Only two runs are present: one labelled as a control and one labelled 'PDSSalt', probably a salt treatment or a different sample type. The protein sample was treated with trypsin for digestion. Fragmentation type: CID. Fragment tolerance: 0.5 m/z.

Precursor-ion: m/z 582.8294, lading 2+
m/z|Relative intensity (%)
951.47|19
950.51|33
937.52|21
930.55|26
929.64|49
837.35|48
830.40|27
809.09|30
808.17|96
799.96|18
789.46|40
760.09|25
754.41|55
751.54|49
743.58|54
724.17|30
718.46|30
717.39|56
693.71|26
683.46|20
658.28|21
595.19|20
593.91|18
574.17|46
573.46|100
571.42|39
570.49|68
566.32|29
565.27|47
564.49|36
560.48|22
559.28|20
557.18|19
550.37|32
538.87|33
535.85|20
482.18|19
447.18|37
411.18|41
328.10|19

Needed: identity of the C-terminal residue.
Lysine, symbol K.

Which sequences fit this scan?
* DVILELAYTK (0.99)

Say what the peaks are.
b3 328.10
y3 411.18
y4 482.18
parent-18^2 574.17
y5 595.19
b6 683.46
y6 724.17
b7 754.41
y7 837.35
y8 950.51
y8 iso1 951.47

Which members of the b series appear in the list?
b3, b6 and b7.